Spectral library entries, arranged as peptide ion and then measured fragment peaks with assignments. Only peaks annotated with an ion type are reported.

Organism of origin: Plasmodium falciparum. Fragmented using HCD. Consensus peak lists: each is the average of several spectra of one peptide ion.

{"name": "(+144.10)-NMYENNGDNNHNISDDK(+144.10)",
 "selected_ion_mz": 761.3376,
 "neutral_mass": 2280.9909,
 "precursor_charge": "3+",
 "peaks": [[102.055, 5, "immonium E"], [110.072, 47, "immonium H"], [136.076, 13, "immonium Y"], [145.108, 25, "tag ion"], [200.140, 6, "NI-CO internal"], [202.083, 6, "DN-CO internal"], [228.135, 5, "NI internal"], [229.094, 16, "NN internal"], [230.079, 9, "DN internal"], [231.157, 4, "a1"], [252.110, 10, "NH internal"], [259.153, 27, "b1"], [291.216, 100, "y1"], [344.122, 4, "DNN internal"], [362.199, 5, "a2"], [390.194, 17, "b2"], [406.243, 42, "y2"], [486.749, 9, "y7++"], [521.271, 10, "y3"], [525.264, 10, "a3"], [553.259, 17, "b3"], [608.304, 46, "y4"], [678.304, 5, "y11-NH3++"], [686.816, 8, "y11++"], [721.388, 25, "y5"], [755.666, 7, "precursor-NH3+++"], [818.408, 6, "y6-NH3"], [835.432, 29, "y6"], [972.493, 6, "y7"], [1082.432, 6, "b8"], [1083.427, 6, "b8 M+1"]]}
Conf.: 99%

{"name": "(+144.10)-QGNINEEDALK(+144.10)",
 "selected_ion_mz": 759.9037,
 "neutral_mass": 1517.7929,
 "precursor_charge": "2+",
 "peaks": [[145.109, 22, "tag ion"], [273.169, 6, "b1"], [274.188, 4, "y1-NH3"], [291.215, 85, "y1"], [404.299, 37, "y2"], [416.238, 7, "a3"], [427.206, 5, "b3-NH3"], [444.232, 55, "b3"], [475.336, 100, "y3"], [529.321, 27, "a4"], [557.315, 39, "b4"], [590.363, 26, "y4"], [654.331, 6, "b5-NH3"], [671.359, 21, "b5"], [701.396, 6, "y5-H2O"], [719.406, 17, "y5"], [750.896, 11, "precursor-H2O++"], [751.391, 40, "precursor-NH3++"], [772.406, 4, "a6"], [800.402, 13, "b6"], [848.448, 9, "y6"], [929.448, 6, "b7"], [945.463, 5, "y7-NH3"], [962.489, 14, "y7"], [1044.472, 18, "b8"]]}
Conf.: 99%

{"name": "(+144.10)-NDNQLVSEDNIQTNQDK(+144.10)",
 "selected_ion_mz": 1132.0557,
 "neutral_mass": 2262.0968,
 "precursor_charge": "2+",
 "peaks": [[102.055, 3, "immonium E"], [145.107, 25, "tag ion"], [202.083, 6, "DN-CO internal"], [216.099, 9, "TN internal"], [228.135, 6, "NI internal"], [230.076, 11, "DN internal"], [244.094, 10, "QD internal"], [259.151, 21, "b1"], [291.214, 98, "y1"], [374.178, 34, "b2"], [406.240, 18, "y2"], [488.220, 37, "b3"], [516.289, 6, "y3-H2O"], [517.272, 11, "y3-NH3"], [534.298, 14, "y3"], [588.284, 21, "a4"], [599.252, 9, "b4-NH3"], [616.279, 100, "b4"], [648.342, 23, "y4"], [701.369, 18, "a5"], [712.329, 11, "b5-NH3"], [729.364, 71, "b5"], [749.389, 34, "y5"], [800.438, 5, "a6"], [811.406, 7, "b6-NH3"], [828.432, 36, "b6"], [859.437, 5, "y6-H2O"], [860.424, 15, "y6-NH3"], [877.448, 20, "y6"], [897.452, 5, "b7-H2O"], [990.531, 9, "y7"], [1104.575, 14, "y8"], [1123.545, 12, "precursor-NH3++"], [1159.532, 6, "b9"], [1219.603, 7, "y9"], [1418.647, 6, "y11-NH3"], [1435.675, 18, "y11"], [1534.740, 7, "y12"]]}
Conf.: 99%

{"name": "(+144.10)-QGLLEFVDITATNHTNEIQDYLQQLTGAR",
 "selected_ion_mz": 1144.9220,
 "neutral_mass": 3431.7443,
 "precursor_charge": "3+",
 "peaks": [[110.071, 39, "immonium H"], [145.107, 29, "tag ion"], [175.119, 100, "y1"], [273.169, 41, "b1"], [303.177, 22, "y3"], [404.225, 39, "y4"], [415.280, 46, "a3"], [443.275, 88, "b3"], [517.310, 23, "y5"], [556.358, 82, "b4"], [645.367, 23, "y6"], [685.402, 92, "b5"], [773.432, 32, "y7"], [804.473, 18, "a6"], [832.468, 45, "b6"], [884.459, 15, "b15-NH3++"], [886.514, 18, "y8"], [931.537, 29, "b7"], [943.972, 31, "y16++"], [1014.511, 37, "b17++"], [1046.565, 53, "b8"], [1049.571, 56, "y9"], [1071.057, 14, "b18++"], [1137.551, 14, "y20++"], [1138.923, 19, "precursor-H2O+++"], [1139.253, 73, "precursor-NH3+++"], [1159.652, 20, "b9"], [1164.605, 24, "y10"], [1192.589, 14, "b20++"], [1274.638, 16, "y11-H2O"], [1292.667, 43, "y11"], [1405.746, 18, "y12"], [1439.211, 15, "y25++"]]}
Conf.: 99%

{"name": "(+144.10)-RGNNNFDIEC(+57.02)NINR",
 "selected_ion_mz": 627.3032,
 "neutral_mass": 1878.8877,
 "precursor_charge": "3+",
 "peaks": [[289.160, 8, "y2"], [350.681, 35, "b5++"], [424.223, 9, "b6++"], [473.219, 26, "b7-NH3++"], [481.729, 100, "b7++"], [516.286, 12, "y4"], [621.629, 10, "precursor-NH3+++"], [676.318, 29, "y5"], [700.365, 8, "b5"], [805.355, 35, "y6"], [918.437, 16, "y7"], [962.454, 23, "b7"], [1033.463, 15, "y8"]]}
Conf.: 99%

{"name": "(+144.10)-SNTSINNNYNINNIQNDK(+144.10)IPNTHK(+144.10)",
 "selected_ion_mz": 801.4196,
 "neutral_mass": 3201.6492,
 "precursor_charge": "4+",
 "peaks": [[110.072, 47, "immonium H"], [136.077, 73, "immonium Y"], [145.109, 37, "tag ion"], [198.089, 6, "NT-H2O internal"], [200.141, 17, "IN-CO internal"], [202.083, 7, "ND-CO internal"], [212.104, 7, "PN internal"], [216.099, 10, "NT internal"], [228.136, 16, "IN internal"], [229.094, 40, "NN internal"], [230.079, 9, "ND internal"], [232.142, 6, "b1"], [278.115, 9, "NY internal"], [291.217, 100, "y1"], [342.179, 11, "INN internal"], [346.187, 8, "b2"], [370.714, 7, "y5++"], [388.234, 6, "DK(+144.10) internal"], [428.277, 25, "y2"], [429.224, 13, "b3-H2O"], [447.235, 13, "b3"], [502.278, 7, "NDK(+144.10) internal"], [516.257, 29, "b4-H2O"], [529.325, 11, "y3"], [534.268, 31, "b4"], [563.358, 11, "y7++"], [629.342, 23, "b5-H2O"], [647.353, 16, "b5"], [677.893, 6, "y9++"], [722.413, 6, "y5-H2O"], [733.410, 9, "y10-NH3++"], [740.423, 59, "y5"], [761.396, 20, "b6"], [875.440, 10, "b7"], [912.511, 8, "y13++"], [989.483, 9, "b8"]]}
Conf.: 99%